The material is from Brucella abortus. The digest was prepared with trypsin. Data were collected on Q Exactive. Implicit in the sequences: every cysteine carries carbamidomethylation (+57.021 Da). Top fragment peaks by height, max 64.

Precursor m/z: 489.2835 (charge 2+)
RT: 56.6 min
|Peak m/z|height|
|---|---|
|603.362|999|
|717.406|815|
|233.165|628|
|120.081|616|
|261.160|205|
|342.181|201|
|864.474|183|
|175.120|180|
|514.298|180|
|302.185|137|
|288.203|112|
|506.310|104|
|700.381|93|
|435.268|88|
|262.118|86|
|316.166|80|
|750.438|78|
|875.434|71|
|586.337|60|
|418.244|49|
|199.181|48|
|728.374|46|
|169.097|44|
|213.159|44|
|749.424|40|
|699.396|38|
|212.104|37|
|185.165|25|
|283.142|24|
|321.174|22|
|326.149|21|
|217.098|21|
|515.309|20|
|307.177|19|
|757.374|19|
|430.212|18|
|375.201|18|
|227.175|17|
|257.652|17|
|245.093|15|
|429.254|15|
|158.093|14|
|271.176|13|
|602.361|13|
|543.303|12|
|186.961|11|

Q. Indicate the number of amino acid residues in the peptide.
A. The peptide is 8 residues long.

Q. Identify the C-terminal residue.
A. It is arginine (R).

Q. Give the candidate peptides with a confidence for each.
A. {"LFNPAFLR": "99%"}

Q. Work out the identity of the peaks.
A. 120.081 Imm-F, 158.093 y1-NH3, 169.097 internal PA, 175.120 y1, 212.104 internal NP, 233.165 a2, 261.160 b2, 262.118 internal FN, 271.176 y2-NH3, 283.142 internal NPA, 288.203 y2, 302.185 y5^2, 316.166 internal PAF, 375.201 b3, 418.244 y3-NH3, 430.212 internal FNPA, 435.268 y3, 506.310 y4, 586.337 y5-NH3, 603.362 y5, 700.381 y6-NH3, 717.406 y6, 864.474 y7

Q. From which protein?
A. Cysteine synthase (BruAb1_1058, Q57D78), residues 313 to 320.

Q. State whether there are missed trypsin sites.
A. Missed cleavages: none.

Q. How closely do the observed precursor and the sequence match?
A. The calculated value is m/z 489.2820, and the resulting error is +3.1 ppm.

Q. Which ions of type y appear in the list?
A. y1, y2, y3, y4, y5, y6 and y7.